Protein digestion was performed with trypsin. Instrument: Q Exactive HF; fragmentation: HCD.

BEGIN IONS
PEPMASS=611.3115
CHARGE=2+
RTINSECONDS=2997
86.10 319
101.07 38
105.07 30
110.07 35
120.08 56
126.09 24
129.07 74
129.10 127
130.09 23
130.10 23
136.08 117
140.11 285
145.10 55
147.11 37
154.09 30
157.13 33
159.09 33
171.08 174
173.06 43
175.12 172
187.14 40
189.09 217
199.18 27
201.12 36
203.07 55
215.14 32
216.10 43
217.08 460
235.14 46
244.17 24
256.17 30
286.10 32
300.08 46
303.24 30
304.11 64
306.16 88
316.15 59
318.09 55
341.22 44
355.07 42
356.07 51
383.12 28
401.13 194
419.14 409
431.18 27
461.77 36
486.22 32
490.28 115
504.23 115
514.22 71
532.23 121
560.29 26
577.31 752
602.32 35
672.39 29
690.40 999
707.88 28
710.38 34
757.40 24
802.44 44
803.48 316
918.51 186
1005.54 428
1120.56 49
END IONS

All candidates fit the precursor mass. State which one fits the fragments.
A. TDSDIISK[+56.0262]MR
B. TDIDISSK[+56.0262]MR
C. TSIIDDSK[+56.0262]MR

TDSDIISK[+56.0262]MR, labeled A.

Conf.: strong
Peak identities:
86.10 imm. L/I
175.12 y1
189.09 a2
201.12 internal IS
203.07 internal DS
217.08 b2
286.10 b3-H2O
300.08 internal DSD-H2O
304.11 b3
306.16 y2
316.15 internal SDI
318.09 internal DSD
401.13 b4-H2O
419.14 b4
431.18 internal DSDI
490.28 y3
504.23 a5
514.22 b5-H2O
532.23 b5
560.29 y4-NH3
577.31 y4
672.39 y5-H2O
690.40 y5
803.48 y6
918.51 y7
1005.54 y8
1120.56 y9